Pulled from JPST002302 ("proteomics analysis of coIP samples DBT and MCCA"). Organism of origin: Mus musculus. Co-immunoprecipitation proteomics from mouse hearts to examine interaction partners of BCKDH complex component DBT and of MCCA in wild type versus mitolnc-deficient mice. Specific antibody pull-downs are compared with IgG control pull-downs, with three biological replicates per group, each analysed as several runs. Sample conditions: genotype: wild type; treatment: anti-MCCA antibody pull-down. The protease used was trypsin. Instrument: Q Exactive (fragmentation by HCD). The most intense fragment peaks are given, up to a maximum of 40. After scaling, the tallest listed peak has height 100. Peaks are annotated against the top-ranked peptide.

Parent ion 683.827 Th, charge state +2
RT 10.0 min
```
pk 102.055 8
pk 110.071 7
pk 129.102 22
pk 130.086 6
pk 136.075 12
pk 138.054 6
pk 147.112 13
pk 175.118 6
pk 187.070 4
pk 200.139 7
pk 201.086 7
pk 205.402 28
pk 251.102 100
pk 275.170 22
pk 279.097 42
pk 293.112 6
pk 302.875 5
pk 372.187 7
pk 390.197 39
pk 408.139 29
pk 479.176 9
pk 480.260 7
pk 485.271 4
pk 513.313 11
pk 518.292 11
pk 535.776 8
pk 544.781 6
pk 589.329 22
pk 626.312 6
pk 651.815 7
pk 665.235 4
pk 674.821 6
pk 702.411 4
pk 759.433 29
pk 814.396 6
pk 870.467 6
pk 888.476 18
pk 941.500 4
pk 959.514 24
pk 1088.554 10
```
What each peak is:
y(1) +K 147.11
y(3) +GA 275.17
y(4) +D 390.20
y(5) +K 518.29
y(6) +A 589.33
y(7) +I 702.41
y(8) +G 759.43
y(9) +E 888.48
y(10) +A 959.51
y(10)(2+) 480.26
y(11) +E 1088.55
y(11)(2+) 544.78
y(12)(2+) +Y 626.31
b(2) +DY 279.10
b(3) +E 408.14
b(4) +A 479.18
b(6) +EG 665.24
y(1)-H2O 129.10
y(1)-NH3 130.09
y(2)-H2O 200.14
y(4)-H2O 372.19
y(9)-H2O 870.47
y(10)-H2O 941.50
y(11)-H2O(2+) 535.78
a(2) 251.10
precursor-H2O(2+) 674.82
int. EG 187.07
int. EA 201.09
int. YE 293.11
immonium E 102.06
immonium Y 136.08
Top hit: DYEAEGIAKDGAK
Estimated confidence: very strong
Mods: none
Elemental formula: C58H91N15O23
Backbone bonds with an ion: 11 of 12
Neutral mass: 1365.639 Da